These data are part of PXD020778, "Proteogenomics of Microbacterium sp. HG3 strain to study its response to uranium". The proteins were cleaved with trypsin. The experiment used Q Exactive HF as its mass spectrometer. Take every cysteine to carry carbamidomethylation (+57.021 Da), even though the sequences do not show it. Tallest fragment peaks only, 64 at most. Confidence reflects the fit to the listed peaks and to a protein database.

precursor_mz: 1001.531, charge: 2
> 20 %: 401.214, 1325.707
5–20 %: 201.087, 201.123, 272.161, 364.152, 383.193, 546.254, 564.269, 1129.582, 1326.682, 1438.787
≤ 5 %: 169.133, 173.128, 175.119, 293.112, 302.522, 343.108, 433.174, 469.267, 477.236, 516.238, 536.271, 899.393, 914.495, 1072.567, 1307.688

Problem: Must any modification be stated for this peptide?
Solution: No reportable modification.

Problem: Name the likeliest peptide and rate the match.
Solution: SLAEYLPVGSATAIIDPER [99%]

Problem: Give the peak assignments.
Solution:
175.12 y(1)
401.21 y(3)
516.24 y(4)
914.50 y(8)
1072.57 y(10)
1129.58 y(11)
1325.71 y(13)
1438.79 y(14)
201.12 b(2)
272.16 b(3)
564.27 b(5)
1307.69 y(13)-H2O
383.19 b(4)-H2O
546.25 b(5)-H2O
173.13 a(2)
536.27 a(5)
201.09 internal AE
293.11 internal EY
364.15 internal AEY
477.24 internal LAEY

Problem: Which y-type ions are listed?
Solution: y1, y3, y4, y8, y10, y11, y13 and y14.

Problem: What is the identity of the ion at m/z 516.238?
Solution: Peak at m/z 516.238, assigned y(4): the last 4 residues (DPER), charge 1+.

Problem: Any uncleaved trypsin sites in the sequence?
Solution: Zero.

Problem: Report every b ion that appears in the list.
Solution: b2, b3 and b5.